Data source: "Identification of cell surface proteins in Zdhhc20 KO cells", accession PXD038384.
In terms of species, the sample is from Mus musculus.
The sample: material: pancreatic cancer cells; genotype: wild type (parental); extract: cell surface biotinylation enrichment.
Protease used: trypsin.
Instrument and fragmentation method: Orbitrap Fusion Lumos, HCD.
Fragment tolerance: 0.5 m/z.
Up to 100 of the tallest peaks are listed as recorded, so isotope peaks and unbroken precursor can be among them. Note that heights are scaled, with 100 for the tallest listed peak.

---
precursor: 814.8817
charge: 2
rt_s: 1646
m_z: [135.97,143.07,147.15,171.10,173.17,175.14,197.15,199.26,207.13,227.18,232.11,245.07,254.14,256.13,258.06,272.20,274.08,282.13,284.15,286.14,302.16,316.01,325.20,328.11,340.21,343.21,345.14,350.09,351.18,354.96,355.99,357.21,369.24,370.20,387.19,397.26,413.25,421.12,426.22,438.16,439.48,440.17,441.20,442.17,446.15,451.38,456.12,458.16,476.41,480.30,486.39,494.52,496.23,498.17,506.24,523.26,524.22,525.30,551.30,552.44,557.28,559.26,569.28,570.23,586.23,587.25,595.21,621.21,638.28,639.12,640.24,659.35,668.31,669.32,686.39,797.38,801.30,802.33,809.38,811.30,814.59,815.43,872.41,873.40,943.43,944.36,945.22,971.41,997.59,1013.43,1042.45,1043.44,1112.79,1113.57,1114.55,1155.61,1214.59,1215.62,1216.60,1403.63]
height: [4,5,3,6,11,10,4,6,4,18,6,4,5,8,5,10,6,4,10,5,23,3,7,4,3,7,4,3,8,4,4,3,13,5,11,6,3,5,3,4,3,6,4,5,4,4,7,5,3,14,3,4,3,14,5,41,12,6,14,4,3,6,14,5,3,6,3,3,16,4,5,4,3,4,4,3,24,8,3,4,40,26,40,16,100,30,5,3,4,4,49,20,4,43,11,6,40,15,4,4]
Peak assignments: 175.14 y1 +R, 232.11 y2 +G, 523.26 y4 +YQ, 638.28 y5 +D, 801.30 y6 +Y, 872.41 y7 +A, 943.43 y8 +A, 1042.45 y9 +V, 1113.57 y10 +A, 557.28 y10++, 1214.59 y11 +T, 245.07 b2 +ED, 302.16 b3 +G, 587.25 b6 +LTA, 686.39 b7 +V, 343.21 y3-NH3, 506.24 y4-NH3, 227.18 b2-H2O, 284.15 b3-H2O, 397.26 b4-H2O, 498.17 b5-H2O, 569.28 b6-H2O, 668.31 b7-H2O, 274.08 a3, 387.19 a4, 559.26 a6, 524.22 y4 13C, 570.23 b6-H2O 13C, 639.12 y5 13C, 802.33 y6 13C, 873.40 y7 13C, 944.36 y8 13C, 1043.44 y9 13C, 1114.55 y10 13C, 1215.62 y11 13C
Best hit: EDGLTAVAAYDYQGR
Match probability: 0.99
Competing matches: n/a
Modified residues: none
Formula: C70H105N19O26
Calculated monoisotopic mass: 1627.7478 Da
Share of listed intensity explained: 63%
Cleavages seen: 12 of 14
Protein's organism: Mus musculus
Precursor neutral mass: 1627.749 Da
Order not shown by the fragments: E1-D2, Y12-Q13